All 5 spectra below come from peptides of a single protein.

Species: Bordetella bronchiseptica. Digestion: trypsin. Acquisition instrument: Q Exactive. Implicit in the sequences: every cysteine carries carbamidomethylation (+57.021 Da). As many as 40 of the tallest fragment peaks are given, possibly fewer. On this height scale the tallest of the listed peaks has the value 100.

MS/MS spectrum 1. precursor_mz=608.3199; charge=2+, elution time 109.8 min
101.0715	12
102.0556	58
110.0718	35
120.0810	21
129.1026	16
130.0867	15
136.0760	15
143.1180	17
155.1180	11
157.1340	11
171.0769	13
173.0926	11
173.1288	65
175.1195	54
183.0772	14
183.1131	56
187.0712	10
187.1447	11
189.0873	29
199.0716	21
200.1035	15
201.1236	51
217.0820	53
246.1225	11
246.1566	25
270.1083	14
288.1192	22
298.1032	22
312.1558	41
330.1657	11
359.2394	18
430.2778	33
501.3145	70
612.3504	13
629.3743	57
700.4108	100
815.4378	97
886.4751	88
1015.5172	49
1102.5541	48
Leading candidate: LSEADAQAALAR
Conf.: confident, 99%
Peak labels:
m/z 175.12: y(1)
m/z 246.16: y(2)
m/z 359.24: y(3)
m/z 430.28: y(4)
m/z 501.31: y(5)
m/z 629.37: y(6)
m/z 700.41: y(7)
m/z 815.44: y(8)
m/z 886.48: y(9)
m/z 1015.52: y(10)
m/z 1102.55: y(11)
m/z 201.12: b(2)
m/z 330.17: b(3)
m/z 612.35: y(6)-NH3
m/z 183.11: b(2)-H2O
m/z 312.16: b(3)-H2O
m/z 173.13: a(2)
m/z 187.07: internal-AD
m/z 189.09: internal-SE-CO
m/z 199.07: internal-SE-H2O
m/z 200.10: internal-AQ
m/z 217.08: internal-SE
m/z 270.11: internal-SEA-H2O
m/z 288.12: internal-SEA
m/z 101.07: imm. Q
m/z 102.06: imm. E

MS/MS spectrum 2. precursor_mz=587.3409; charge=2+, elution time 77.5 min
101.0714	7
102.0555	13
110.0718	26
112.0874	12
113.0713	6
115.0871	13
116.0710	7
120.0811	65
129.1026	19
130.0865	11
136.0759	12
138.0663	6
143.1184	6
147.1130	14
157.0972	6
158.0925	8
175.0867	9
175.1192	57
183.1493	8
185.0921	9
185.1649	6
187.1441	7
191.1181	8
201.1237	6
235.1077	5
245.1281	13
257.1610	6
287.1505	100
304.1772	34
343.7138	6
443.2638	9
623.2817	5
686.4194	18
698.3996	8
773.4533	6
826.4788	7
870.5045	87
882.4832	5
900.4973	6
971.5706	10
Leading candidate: FRPSPITTVR
Conf.: confident, 99%
Peak labels:
m/z 175.12: y(1)
m/z 686.42: y(6)
m/z 343.71: y(6)²⁺
m/z 773.45: y(7)
m/z 870.50: y(8)
m/z 304.18: b(2)
m/z 698.40: b(6)
m/z 900.50: b(8)
m/z 158.09: y(1)-NH3
m/z 257.16: y(2)-NH3
m/z 287.15: b(2)-NH3
m/z 882.48: b(8)-H2O
m/z 157.10: internal-PS-CO
m/z 185.09: internal-PS
m/z 201.12: internal-TV
m/z 112.09: imm. R-NH3
m/z 120.08: imm. F

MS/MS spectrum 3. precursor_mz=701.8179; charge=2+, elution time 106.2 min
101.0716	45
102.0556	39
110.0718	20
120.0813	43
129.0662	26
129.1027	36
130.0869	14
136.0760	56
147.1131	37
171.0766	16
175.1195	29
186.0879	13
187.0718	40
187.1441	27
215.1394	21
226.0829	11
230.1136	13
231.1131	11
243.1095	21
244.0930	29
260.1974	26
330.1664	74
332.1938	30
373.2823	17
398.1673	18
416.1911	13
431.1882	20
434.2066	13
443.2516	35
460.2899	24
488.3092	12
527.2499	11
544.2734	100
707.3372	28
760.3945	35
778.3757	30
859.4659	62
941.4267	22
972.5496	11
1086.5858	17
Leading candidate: AGEGFYAYPDGQK
Conf.: confident, 99%
Peak labels:
m/z 147.11: y(1)
m/z 332.19: y(3)
m/z 544.27: y(5)
m/z 707.34: y(6)
m/z 778.38: y(7)
m/z 129.07: b(2)
m/z 129.10: y(1)-H2O
m/z 130.09: y(1)-NH3
m/z 527.25: y(5)-NH3
m/z 101.07: a(2)
m/z 230.11: a(3)
m/z 226.08: internal-GEG-H2O
m/z 244.09: internal-GEG
m/z 398.17: internal-PDGQ
m/z 102.06: imm. E
m/z 120.08: imm. F
m/z 136.08: imm. Y
Probable second peptide in the scan: STQNIVNADTLAR (2+), giving y(1) 175.12, b(4) 431.19, y(4) 460.29, y(7) 760.39, y(8) 859.47, y(9) 972.55, y(10) 1086.59

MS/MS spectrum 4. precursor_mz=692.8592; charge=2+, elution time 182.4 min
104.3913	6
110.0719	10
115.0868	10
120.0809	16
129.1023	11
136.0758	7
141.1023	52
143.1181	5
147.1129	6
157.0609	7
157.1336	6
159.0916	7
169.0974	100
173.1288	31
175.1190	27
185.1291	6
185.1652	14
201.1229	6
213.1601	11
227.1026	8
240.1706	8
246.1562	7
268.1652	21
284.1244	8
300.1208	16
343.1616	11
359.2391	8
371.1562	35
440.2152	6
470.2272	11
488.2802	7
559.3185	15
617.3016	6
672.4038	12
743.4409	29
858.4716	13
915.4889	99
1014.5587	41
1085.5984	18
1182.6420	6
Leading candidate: SDPAVGDALAELAR
Conf.: confident, 99%
Peak labels:
m/z 175.12: y(1)
m/z 246.16: y(2)
m/z 359.24: y(3)
m/z 488.28: y(4)
m/z 559.32: y(5)
m/z 672.40: y(6)
m/z 743.44: y(7)
m/z 858.47: y(8)
m/z 915.49: y(9)
m/z 1014.56: y(10)
m/z 1085.60: y(11)
m/z 1182.64: y(12)
m/z 300.12: b(3)
m/z 371.16: b(4)
m/z 470.23: b(5)
m/z 343.16: a(4)
m/z 141.10: internal-PA-CO
m/z 157.13: internal-AL-CO
m/z 169.10: internal-PA
m/z 185.13: internal-AL
m/z 268.17: internal-PAV
m/z 284.12: internal-DPA
m/z 440.22: internal-PAVGD

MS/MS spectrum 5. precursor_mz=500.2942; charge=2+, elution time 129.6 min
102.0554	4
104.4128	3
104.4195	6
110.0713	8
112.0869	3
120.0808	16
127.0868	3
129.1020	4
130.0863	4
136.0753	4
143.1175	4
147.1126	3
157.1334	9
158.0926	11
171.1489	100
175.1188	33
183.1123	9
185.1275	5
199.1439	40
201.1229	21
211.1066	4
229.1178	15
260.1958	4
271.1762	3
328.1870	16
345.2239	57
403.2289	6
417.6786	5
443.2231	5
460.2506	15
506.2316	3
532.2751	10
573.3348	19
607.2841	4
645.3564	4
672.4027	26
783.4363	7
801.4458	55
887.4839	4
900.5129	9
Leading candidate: VVEVIDGLR
Conf.: confident, 99%
Peak labels:
m/z 175.12: y(1)
m/z 345.22: y(3)
m/z 460.25: y(4)
m/z 573.33: y(5)
m/z 672.40: y(6)
m/z 801.45: y(7)
m/z 900.51: y(8)
m/z 199.14: b(2)
m/z 328.19: b(3)
m/z 158.09: y(1)-NH3
m/z 271.18: y(2)-NH3
m/z 443.22: y(4)-NH3
m/z 783.44: y(7)-H2O
m/z 171.15: a(2)
m/z 201.12: internal-VE-CO
m/z 211.11: internal-VE-H2O
m/z 229.12: internal-VE
m/z 102.06: imm. E
m/z 112.09: imm. R-NH3

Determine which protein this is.
3-hydroxyacyl-CoA dehydrogenase, NAD binding domain protein (L490_4408, A0ABR4RMZ7).

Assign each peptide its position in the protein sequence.
LSEADAQAALAR (60-71), VVEVIDGLR (151-159), SDPAVGDALAELAR (160-173), FRPSPITTVR (258-267), AGEGFYAYPDGQK (277-289).

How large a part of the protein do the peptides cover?
12%, that is 58 of 504 residues.